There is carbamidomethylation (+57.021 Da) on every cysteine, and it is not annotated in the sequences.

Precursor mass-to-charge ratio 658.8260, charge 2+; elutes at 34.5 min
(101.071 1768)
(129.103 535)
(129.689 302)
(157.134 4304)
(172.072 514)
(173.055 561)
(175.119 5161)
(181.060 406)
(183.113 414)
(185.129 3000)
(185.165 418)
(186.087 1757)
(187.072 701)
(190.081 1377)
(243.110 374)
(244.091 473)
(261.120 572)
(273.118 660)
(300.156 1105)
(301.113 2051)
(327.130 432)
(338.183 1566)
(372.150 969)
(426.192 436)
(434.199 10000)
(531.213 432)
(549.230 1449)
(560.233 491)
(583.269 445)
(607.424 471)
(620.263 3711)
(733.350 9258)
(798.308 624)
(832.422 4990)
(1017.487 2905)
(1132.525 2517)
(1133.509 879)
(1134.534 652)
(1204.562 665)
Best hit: LADGQVLADGSDR - high, 99%
Modified residues: none | Chemical formula: C53H89N17O22 | Error: +0.5 ppm | Matched intensity: 83% | Backbone bonds with an ion: 8 of 12 | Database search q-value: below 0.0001 | Protein: Valine--tRNA ligase (valS, A0A0B7H1N8) | Order not shown by the fragments: L1-A2, G4-Q5, G10-D12
Peaks accounted for:
101.071: imm(Q)
157.134: a2
173.055: internal DG
175.119: y1
185.129: b2
186.087: internal GQ
187.072: internal AD
244.091: internal ADG
273.118: y2-17
300.156: b3
301.113: internal DGQ
372.150: internal ADGQ
434.199: y4
531.213: y5-18
549.230: y5
620.263: y6
733.350: y7
832.422: y8
1017.487: y10
1132.525: y11

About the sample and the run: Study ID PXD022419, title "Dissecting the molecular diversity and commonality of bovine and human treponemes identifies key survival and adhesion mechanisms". Conditions of this sample: material: cell pellet. Peptides were produced with trypsin as the protease. The spectra were recorded on Q Exactive.